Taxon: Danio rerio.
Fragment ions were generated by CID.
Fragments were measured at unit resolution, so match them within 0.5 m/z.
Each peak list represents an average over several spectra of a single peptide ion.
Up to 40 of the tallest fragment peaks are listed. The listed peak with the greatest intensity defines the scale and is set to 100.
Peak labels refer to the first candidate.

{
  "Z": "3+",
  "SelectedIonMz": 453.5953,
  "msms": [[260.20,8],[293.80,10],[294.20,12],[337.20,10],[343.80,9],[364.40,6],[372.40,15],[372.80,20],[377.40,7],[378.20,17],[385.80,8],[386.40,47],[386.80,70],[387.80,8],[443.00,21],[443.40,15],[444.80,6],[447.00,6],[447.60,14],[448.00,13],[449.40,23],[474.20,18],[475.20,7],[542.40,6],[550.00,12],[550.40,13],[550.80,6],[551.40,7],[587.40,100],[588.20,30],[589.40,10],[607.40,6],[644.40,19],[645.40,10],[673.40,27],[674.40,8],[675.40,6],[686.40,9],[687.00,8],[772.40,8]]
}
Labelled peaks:
- 260.20: y2
- 294.20: y5++
- 337.20: b6++
- 343.80: y6++
- 386.80: b7++
- 443.40: b8++
- 447.60: p-H2O+++
- 474.20: y4
- 475.20: y4 isotope
- 542.40: b5
- 550.40: b10++
- 587.40: y5
- 673.40: b6
- 674.40: b6 isotope
- 686.40: y6
- 772.40: b7
Leading candidate: KPTTNMVLVDIK, probability 0.90
PTMs: none
Monoisotopic mass: 1357.7639 Da
Order not fixed by the main ion series: K1-N5, V9-D10, I11-K12